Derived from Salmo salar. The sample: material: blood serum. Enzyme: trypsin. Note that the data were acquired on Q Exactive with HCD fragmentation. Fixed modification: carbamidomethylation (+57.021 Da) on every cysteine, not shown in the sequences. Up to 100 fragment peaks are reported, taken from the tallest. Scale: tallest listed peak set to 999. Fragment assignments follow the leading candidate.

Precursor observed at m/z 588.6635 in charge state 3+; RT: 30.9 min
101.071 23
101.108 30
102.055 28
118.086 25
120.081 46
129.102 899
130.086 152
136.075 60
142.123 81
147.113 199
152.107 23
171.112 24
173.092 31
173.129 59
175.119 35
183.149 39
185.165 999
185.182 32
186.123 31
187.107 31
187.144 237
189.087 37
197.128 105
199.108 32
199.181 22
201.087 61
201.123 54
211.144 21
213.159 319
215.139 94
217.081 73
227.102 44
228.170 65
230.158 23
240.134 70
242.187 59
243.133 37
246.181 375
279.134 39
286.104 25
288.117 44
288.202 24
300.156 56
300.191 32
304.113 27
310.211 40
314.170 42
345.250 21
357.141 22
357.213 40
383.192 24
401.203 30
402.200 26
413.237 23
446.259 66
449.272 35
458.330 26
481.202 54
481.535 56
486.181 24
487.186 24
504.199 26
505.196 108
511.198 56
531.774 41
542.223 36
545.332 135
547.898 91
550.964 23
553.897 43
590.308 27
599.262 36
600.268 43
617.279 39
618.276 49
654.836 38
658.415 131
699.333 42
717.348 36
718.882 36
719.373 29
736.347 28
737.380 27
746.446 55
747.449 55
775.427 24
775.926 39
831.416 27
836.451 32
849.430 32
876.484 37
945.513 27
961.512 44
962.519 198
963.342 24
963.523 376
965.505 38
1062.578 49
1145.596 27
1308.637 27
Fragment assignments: y1 +K 147.113, y2 +V 246.181, y4 +AE 446.259, y5 +V 545.332, y6 +I 658.415, y10 1145.596, y11^2+ +Y 654.836, y12^2+ +K 718.882, y13^2+ +L 775.427, b2 +IT 215.139, b7 849.430, y1-H2O 129.102, y1-NH3 130.086, y2-H2O 228.170, y3-H2O 357.213, y8-H2O^2+ 449.272, b2-H2O 197.128, b3-H2O 310.211, b7-H2O 831.416, a2 187.144, VAE internal 300.156, IVAE internal 413.237, immonium K 101.108, immonium E 102.055, immonium Y 136.075, y13^2+ 13C 775.926
Shortlist:
* ITLKYDDEKIVAEVK - confident
Mods: none
Molecular formula: C80H134N18O26
Monoisotopic mass: 1762.9717 Da
Cleavages seen: 10 of 14
Measured neutral mass: 1762.969 Da
Order not shown by the fragments: I1-T2, E8-K9, A12-E13